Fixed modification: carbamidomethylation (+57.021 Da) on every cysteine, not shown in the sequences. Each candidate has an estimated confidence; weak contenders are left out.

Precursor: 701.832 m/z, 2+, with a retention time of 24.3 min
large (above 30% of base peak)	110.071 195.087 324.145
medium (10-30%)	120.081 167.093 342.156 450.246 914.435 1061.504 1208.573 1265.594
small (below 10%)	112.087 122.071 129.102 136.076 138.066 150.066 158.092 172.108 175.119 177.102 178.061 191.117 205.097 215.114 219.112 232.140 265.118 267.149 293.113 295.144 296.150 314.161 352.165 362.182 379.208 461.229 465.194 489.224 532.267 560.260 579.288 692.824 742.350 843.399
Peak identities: {"y1 +R": 175.119, "y2 +G": 232.140, "y3 +F": 379.208, "y4 +A": 450.246, "y5 +E": 579.288, "y6 +Y": 742.350, "y7 +T": 843.399, "y8 +A": 914.435, "y9 +F": 1061.504, "y10 +F": 1208.573, "y11 +G": 1265.594, "b2 +HG": 195.087, "b3 +F": 342.156, "b4 +F": 489.224, "b5 +A": 560.260, "y1-NH3": 158.092, "y2-NH3": 215.114, "y3-NH3": 362.182, "b3-H2O": 324.145, "a2": 167.093, "a3": 314.161, "a4": 461.229, "a5": 532.267, "prec-H2O++": 692.824, "int GF-CO": 177.102, "int FA-CO": 191.117, "int GF": 205.097, "int FA": 219.112, "int TY": 265.118, "int FF-CO": 267.149, "int YE": 293.113, "int FF": 295.144, "int GFF": 352.165, "imm H": 110.071, "imm R-NH3": 112.087, "imm F": 120.081, "imm Y": 136.076}
Interpretation: HGFFATYEAFGR, probability 99%
Mods: none
Monoisotopic mass: 1401.6466 Da
Bonds covered: 11 of 11
Residues whose order the peaks leave open: none

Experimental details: Cleavage enzyme: trypsin. Fragment spectra were generated by HCD and measured on Q Exactive.